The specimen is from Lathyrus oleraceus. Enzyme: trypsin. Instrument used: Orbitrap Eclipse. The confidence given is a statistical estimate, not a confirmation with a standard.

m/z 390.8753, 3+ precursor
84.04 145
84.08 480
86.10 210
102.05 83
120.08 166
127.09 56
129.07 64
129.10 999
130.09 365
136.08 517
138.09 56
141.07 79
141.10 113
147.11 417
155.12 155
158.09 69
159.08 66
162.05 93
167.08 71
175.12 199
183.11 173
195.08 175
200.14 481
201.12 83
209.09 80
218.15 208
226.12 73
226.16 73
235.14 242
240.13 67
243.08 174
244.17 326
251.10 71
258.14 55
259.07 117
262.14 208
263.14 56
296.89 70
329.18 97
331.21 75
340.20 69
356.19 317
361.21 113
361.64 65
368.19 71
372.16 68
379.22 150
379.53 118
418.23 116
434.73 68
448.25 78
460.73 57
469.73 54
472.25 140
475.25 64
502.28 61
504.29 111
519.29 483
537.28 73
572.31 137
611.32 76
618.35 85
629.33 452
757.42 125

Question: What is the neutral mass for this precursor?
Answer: From (m/z − 1.00728) × 3 we get 1169.604 Da.

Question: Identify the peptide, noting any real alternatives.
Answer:
* NLGEKGPNVDK (99%)

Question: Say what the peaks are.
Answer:
- 84.04: immonium E-H2O
- 84.08: immonium K-NH3
- 86.10: immonium L/I
- 102.05: immonium E
- 129.10: y1-H2O
- 130.09: y1-NH3
- 147.11: y1
- 200.14: a2
- 262.14: y2
- 263.14: b5-NH3++
- 361.21: y3
- 368.19: internal-GPNV
- 379.22: y7++
- 434.73: y8-H2O++
- 472.25: y9++
- 475.25: y4
- 572.31: y5
- 611.32: y6-H2O
- 629.33: y6
- 757.42: y7

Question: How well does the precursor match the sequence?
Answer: The calculated value is m/z 390.8753, and the resulting error is 0.0 ppm.

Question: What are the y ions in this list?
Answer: y1, y2, y3, y4, y5, y6, y7 and y9.

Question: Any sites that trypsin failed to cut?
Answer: 1 in total, after K5.